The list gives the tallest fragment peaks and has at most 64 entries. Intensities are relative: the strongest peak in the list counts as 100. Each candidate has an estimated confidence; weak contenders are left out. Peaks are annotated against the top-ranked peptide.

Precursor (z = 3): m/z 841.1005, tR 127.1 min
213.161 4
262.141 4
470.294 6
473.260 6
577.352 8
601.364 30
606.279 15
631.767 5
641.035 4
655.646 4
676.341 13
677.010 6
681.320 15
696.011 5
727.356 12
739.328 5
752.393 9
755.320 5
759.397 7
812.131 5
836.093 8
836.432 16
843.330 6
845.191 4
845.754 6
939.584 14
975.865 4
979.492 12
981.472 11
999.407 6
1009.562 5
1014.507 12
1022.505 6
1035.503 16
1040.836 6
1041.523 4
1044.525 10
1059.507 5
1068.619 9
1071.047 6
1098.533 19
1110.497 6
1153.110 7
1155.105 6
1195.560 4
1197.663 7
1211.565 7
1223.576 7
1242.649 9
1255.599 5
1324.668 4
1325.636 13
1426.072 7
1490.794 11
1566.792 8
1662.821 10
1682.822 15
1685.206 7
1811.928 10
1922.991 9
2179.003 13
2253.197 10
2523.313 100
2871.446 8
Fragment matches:
470.294: y9^2
606.279: b10^2
727.356: b12^2
755.320: b6-H2O
939.584: y9
999.407: b8
1022.505: b18-H2O^2
1068.619: y10
1197.663: y11
1211.565: b10
1324.668: b11
Proposed peptide: AW[Dioxidation]RDPDEPVLLEEPVVLALAEK (35%)

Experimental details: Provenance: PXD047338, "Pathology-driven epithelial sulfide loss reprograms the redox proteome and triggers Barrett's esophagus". Sampled organism(s): Homo sapiens. Sample conditions: material: esophageal biopsy. Protein digestion was performed with trypsin. The mass spectrometer was timsTOF Pro 2.